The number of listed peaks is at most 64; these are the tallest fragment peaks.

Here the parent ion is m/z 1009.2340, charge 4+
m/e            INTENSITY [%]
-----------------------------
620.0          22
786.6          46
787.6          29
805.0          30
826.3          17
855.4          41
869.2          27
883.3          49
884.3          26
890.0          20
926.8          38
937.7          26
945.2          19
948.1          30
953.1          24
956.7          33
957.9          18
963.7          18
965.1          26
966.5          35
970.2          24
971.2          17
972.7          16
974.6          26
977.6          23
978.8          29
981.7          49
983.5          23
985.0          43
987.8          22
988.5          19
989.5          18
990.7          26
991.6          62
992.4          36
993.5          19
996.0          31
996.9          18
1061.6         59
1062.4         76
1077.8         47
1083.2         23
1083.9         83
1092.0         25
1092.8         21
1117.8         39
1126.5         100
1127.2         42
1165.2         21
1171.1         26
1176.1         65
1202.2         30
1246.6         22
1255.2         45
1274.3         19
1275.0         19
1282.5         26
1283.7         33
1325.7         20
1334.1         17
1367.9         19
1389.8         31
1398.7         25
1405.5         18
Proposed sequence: ATAADEKVPQNIETGGTVEGN(+0.98)VDEPEDHVATAPEITEAK
Posterior probability: 45%
Other candidates: none found
Observed mass: 4032.907 Da
Ions assigned:
620.0 b(12)++
786.6 b(8)+
787.6 b(8)+ iso1
869.2 y(16)++
883.3 b(9)+
884.3 b(9)+ iso1
890.0 y(26)+++
956.7 b(19)++
983.5 a(10)+
985.0 b(20)++
1062.4 y(20)++
1092.0 b(22)++
1126.5 y(21)++
1176.1 y(22)++
1255.2 y(24)++
1283.7 y(25)++
1334.1 y(26)++
1398.7 y(27)++

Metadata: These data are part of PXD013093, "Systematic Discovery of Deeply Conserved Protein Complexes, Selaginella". The sample was prepared from Selaginella moellendorffii. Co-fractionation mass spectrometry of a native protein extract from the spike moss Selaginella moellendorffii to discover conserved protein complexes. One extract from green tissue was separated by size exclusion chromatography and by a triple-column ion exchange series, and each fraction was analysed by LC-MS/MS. Sample details: run type: fraction series; material: green tissue; extract: native protein extract, size exclusion chromatography; fraction: SEC fraction 06. Proteins were cut into peptides with trypsin. Measured on Orbitrap Fusion Lumos. Fragment masses are of low resolution, good to about 0.5 m/z.